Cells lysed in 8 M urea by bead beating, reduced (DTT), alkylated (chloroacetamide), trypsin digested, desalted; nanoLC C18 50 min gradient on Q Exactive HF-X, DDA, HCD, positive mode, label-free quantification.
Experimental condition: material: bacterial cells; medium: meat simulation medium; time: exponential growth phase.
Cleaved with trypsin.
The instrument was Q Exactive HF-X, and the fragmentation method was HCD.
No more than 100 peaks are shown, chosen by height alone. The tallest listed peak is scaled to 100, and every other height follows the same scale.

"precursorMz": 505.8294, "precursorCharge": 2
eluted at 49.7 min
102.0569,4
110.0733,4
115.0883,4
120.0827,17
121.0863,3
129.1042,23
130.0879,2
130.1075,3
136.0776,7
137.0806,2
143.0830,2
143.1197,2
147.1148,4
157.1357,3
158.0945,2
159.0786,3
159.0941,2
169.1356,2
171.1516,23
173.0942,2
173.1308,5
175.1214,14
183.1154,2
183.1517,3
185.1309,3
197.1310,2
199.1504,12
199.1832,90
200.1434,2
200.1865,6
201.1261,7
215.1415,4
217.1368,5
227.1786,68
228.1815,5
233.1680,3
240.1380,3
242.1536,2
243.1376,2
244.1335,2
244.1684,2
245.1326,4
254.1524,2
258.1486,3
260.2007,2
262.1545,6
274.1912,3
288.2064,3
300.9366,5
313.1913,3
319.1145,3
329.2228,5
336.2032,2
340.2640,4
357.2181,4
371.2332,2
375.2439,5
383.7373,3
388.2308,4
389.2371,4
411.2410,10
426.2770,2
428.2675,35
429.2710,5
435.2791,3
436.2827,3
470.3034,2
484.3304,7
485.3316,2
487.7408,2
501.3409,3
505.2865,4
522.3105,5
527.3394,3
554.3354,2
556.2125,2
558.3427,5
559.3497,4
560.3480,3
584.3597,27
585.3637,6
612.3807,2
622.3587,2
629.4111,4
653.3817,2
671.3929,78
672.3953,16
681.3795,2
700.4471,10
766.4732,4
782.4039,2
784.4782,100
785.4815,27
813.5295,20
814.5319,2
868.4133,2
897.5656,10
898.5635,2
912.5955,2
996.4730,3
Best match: ILLSGVPGVR [secure, 99%]
Mods: none | Precursor mass error: +15.6 ppm | Intensity explained: 66% | Bonds covered: 8 of 9 | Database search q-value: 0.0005 | Taxon: Brochothrix thermosphacta | Cleavage: one end was not made by the enzyme
Peak assignments:
y1: 175.1214
y2: 274.1912
y4: 428.2675
y5: 527.3394
y6: 584.3597
y7: 671.3929
y7^2: 336.2032
y8: 784.4782
y9: 897.5656
b2: 227.1786
b3: 340.2640
y1-NH3: 158.0945
y4-NH3: 411.2410
y7-H2O: 653.3817
y8-H2O: 766.4732
y8-H2O^2: 383.7373
a2: 199.1832
int(VP-CO): 169.1356
int(LS-CO): 173.1308
int(LS-H2O): 183.1154
int(VP): 197.1310
int(LS): 201.1261
int(LSG-H2O): 240.1380
int(SGV): 244.1335
int(GVP): 254.1524
int(LSG): 258.1486
int(LSGV): 357.2181
int(LLSG): 371.2332
a2 iso1: 200.1865
b2 iso1: 228.1815
y4 iso1: 429.2710
y6 iso1: 585.3637
y7 iso1: 672.3953
y8 iso1: 785.4815
y9 iso1: 898.5635